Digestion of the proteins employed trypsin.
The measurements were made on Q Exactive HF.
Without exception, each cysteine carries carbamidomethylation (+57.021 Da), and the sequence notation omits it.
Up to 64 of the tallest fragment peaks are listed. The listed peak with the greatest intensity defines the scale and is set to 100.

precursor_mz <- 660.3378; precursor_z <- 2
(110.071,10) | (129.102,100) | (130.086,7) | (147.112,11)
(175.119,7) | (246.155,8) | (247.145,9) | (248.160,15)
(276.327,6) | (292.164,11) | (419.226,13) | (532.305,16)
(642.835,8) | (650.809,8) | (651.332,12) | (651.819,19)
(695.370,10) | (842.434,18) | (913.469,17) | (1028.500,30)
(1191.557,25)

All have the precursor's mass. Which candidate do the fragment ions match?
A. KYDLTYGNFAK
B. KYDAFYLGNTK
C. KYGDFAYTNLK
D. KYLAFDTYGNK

B - KYDAFYLGNTK.

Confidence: firm
Assigned peaks:
y1-H2O: 129.10
y1-NH3: 130.09
y1: 147.11
y2: 248.16
b2: 292.16
y4: 419.23
y5: 532.31
precursor-H2O^2: 651.33
precursor-NH3^2: 651.82
y6: 695.37
y7: 842.43
y8: 913.47
y9: 1028.50
y10: 1191.56